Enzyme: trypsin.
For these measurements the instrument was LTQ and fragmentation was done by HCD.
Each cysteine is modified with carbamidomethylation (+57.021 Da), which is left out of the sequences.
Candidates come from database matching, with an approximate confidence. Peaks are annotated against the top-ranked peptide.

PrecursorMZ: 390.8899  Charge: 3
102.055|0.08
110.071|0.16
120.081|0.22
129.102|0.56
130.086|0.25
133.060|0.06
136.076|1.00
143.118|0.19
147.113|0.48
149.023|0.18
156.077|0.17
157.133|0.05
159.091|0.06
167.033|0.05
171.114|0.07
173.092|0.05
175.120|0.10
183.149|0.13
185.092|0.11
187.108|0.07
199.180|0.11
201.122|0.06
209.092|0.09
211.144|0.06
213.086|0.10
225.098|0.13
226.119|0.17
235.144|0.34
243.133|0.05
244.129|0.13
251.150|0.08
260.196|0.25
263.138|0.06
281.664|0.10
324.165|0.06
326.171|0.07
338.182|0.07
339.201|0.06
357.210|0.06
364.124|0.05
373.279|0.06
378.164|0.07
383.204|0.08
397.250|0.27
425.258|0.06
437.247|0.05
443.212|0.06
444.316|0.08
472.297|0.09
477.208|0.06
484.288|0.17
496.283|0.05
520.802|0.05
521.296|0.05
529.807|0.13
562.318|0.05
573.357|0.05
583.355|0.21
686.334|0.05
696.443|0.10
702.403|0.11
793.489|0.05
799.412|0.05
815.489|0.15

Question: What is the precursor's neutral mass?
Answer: 1169.648 Da, from (m/z − 1.00728) × 3.

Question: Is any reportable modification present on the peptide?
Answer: No, none.

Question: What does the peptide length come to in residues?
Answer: 10 residues.

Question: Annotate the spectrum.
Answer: immonium Y 136.076, y1-H2O 129.102, y1 147.113, a2 235.144, y3 397.250, y1-NH3 130.086, y2 260.196, y5 583.355, y4 484.288, immonium H 110.071, internal SH 225.098, internal PL-CO 183.149, internal DP-CO 185.092, y6 696.443, internal DP 213.086, internal HL 251.150, b3 378.164, internal VS 187.108, internal DPL 326.171, internal SHL 338.182, internal PL 211.144, b2 263.138, internal VSH 324.165, y7 793.489, internal LVSH 437.247

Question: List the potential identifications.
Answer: YVDPLVSHLK
How sure: almost certain, 99%
Apparently also in the isolation window: LDKLEEAIIK [z=3] - b3 357.210, y3 373.279, y4 444.316, y5 573.357, y6 702.403, y7 815.489